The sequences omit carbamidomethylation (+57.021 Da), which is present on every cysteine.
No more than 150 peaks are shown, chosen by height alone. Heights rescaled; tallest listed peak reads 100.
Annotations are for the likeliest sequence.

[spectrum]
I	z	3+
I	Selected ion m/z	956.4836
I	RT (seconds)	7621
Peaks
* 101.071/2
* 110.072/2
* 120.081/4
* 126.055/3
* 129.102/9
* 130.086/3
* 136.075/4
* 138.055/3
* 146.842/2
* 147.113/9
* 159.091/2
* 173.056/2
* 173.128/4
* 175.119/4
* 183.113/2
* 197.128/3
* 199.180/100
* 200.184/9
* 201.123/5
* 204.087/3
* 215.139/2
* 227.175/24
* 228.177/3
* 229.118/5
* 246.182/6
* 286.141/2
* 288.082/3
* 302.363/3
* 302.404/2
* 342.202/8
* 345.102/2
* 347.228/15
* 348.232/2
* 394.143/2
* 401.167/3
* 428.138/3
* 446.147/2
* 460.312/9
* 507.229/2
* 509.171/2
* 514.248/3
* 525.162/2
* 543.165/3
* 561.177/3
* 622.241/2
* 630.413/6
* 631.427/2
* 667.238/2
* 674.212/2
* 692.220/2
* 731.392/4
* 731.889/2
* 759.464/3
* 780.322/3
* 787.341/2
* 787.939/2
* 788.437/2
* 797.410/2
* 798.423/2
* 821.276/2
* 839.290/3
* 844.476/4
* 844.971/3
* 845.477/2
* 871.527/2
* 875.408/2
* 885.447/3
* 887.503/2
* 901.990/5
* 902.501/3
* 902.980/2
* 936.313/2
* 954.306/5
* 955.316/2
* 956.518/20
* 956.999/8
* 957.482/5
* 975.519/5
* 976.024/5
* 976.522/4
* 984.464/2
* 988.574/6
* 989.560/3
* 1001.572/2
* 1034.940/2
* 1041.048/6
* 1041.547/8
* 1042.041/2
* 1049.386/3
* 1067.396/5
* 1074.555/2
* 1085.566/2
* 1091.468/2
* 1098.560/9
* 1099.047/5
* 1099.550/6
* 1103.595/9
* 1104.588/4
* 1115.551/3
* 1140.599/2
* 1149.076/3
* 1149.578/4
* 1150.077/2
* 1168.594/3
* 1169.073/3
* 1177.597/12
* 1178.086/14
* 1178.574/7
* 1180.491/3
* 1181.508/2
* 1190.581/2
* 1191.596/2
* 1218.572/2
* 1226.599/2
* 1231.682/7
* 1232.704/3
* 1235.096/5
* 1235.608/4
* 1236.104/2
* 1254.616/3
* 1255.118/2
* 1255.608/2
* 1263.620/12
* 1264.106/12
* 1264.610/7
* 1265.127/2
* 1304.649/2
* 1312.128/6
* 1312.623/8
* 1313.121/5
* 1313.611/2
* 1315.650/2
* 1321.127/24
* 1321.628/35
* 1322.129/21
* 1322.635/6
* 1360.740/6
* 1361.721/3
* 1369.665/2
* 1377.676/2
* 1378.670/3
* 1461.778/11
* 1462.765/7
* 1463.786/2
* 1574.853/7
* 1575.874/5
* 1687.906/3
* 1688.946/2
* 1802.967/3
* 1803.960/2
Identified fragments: 147.113 is y1 +K; 246.182 is y2 +V; 347.228 is y3 +T; 460.312 is y4 +I; 630.413 is y6 +GI; 759.464 is y7 +E; 887.503 is y8 +Q; 988.574 is y9 +T; 1103.595 is y10 +D; 1231.682 is y11 +K; 1360.740 is y12 +E; 1461.778 is y13 +T; 731.392 is y13(2+); 1574.853 is y14 +I; 787.939 is y14(2+); 1687.906 is y15 +I; 844.476 is y15(2+); 1802.967 is y16 +D; 901.990 is y16(2+); 975.519 is y17(2+) +F; 1041.048 is y18(2+) +M; 1098.560 is y19(2+) +D; 1149.076 is y20(2+) +T; 1177.597 is y21(2+) +G; 1235.096 is y22(2+) +D; 1263.620 is y23(2+) +G; 1321.127 is y24(2+) +D; 1377.676 is y25(2+) +I; 227.175 is b2 +II; 342.202 is b3 +D; 514.248 is b5 +GD; 787.341 is b8 +GTD; 1180.491 is b11 +MFD; 129.102 is y1-H2O; 130.086 is y1-NH3; 1085.566 is y10-H2O; 1168.594 is y21-H2O(2+); 1169.073 is y21-NH3(2+); 1226.599 is y22-NH3(2+); 1254.616 is y23-H2O(2+); 1312.128 is y24-H2O(2+); 199.180 is a2; 173.056 is int DG; 173.128 is int TV-CO; 183.113 is int TV-H2O; 197.128 is int IT-H2O; 201.123 is int TV; 215.139 is int IT; 229.118 is int ID; 286.141 is int IDG; 288.082 is int DGD; 345.102 is int DGDG; 394.143 is int DMF; 401.167 is int IDGD; 507.229 is int MFDI; 509.171 is int DMFD; 101.071 is immonium Q; 120.081 is immonium F; 200.184 is a2+i; 228.177 is b2+i; 348.232 is y3+i; 631.427 is y6+i; 731.889 is y13(2+)+i; 788.437 is y14(2+)+i; 844.971 is y15(2+)+i; 845.477 is y15(2+)+2i; 902.501 is y16(2+)+i; 976.024 is y17(2+)+i; 976.522 is y17(2+)+2i; 1041.547 is y18(2+)+i; 1042.041 is y18(2+)+2i; 1099.047 is y19(2+)+i; 1099.550 is y19(2+)+2i; 1104.588 is y10+i; 1149.578 is y20(2+)+i; 1150.077 is y20(2+)+2i; 1178.086 is y21(2+)+i; 1178.574 is y21(2+)+2i; 1181.508 is b11+i; 1232.704 is y11+i; 1235.608 is y22(2+)+i; 1236.104 is y22(2+)+2i; 1255.118 is y23-H2O(2+)+i; 1255.608 is y23-H2O(2+)+2i; 1264.106 is y23(2+)+i; 1264.610 is y23(2+)+2i; 1265.127 is y23(2+)+3i; 1312.623 is y24-H2O(2+)+i; 1313.121 is y24-H2O(2+)+2i; 1313.611 is y24-H2O(2+)+3i; 1321.628 is y24(2+)+i; 1322.129 is y24(2+)+2i; 1322.635 is y24(2+)+3i; 1361.721 is y12+i; 1462.765 is y13+i; 1463.786 is y13+2i; 1575.874 is y14+i; 1803.960 is y16+i
Likeliest peptide: IIDGDGTDMFDIITEKDTQEGIITVK (prob. 0.99)
PTMs: none; Molecular formula: C124H203N29O46S; Matched intensity: 81%; Bonds covered: 24 of 25; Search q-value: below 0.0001; Neutral mass: 2866.429 Da; Order not fixed by the main ion series: G21-I22

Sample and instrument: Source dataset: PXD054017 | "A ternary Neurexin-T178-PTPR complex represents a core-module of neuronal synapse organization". Species listed for the study: Mus musculus and Rattus norvegicus. Experimental condition: material: brain membrane fraction; treatment: none (input membranes); method: Q Exactive HF-X, HCD top25. Protein cleavage by trypsin. How were the ions fragmented? By HCD.